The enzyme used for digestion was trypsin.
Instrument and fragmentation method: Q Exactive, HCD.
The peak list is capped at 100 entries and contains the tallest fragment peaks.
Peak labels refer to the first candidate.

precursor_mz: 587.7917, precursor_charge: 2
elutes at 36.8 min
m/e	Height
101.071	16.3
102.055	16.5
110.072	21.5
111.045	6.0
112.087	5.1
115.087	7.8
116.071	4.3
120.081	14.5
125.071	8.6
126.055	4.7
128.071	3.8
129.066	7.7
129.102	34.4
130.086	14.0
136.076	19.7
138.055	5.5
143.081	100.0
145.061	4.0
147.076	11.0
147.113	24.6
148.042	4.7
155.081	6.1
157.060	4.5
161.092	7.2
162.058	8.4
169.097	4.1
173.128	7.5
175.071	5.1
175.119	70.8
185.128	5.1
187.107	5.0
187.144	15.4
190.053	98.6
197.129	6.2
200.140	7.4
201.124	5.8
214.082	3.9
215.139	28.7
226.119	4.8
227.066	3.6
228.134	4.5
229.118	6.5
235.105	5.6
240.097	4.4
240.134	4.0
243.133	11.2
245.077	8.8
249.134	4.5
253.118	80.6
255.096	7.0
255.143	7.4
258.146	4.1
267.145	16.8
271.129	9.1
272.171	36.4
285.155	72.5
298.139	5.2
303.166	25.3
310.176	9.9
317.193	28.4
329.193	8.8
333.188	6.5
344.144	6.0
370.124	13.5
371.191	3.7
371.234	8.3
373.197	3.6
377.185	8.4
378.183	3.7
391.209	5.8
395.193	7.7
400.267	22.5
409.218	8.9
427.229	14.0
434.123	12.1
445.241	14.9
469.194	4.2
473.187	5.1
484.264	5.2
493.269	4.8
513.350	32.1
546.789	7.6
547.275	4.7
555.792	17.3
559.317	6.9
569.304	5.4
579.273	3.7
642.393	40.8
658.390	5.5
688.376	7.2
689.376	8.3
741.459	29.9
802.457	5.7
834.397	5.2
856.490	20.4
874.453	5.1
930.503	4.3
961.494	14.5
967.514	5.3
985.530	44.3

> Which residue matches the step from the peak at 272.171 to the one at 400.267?
It works out to 128.096, which fits lysine (K) (residue mass 128.095).

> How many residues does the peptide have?
Its length is 9 residues.

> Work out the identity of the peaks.
* 175.119 = y1 +R
* 272.171 = y2 +P
* 400.267 = y3 +K
* 513.350 = y4 +I
* 642.393 = y5 +E
* 741.459 = y6 +V
* 371.234 = y6^2+
* 856.490 = y7 +D
* 985.530 = y8 +E
* 493.269 = y8^2+
* 190.053 = b1 +[Acetyl]-M[Oxidation]
* 434.123 = b3 +ED
* 255.143 = y2-NH3
* 967.514 = y8-H2O
* 484.264 = y8-H2O^2+
* 255.096 = b2-CH4SO
* 370.124 = b3-CH4SO
* 469.194 = b4-CH4SO
* 162.058 = a1
* 555.792 = prec-CH4SO^2+
* 579.273 = prec-NH3^2+
* 344.144 = EDV internal
* 473.187 = EDVE internal
* 102.055 = imm E
* 112.087 = imm R-NH3

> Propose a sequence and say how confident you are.
1. [Acetyl]-M[Oxidation]EDVEIKPR (confident, 99%)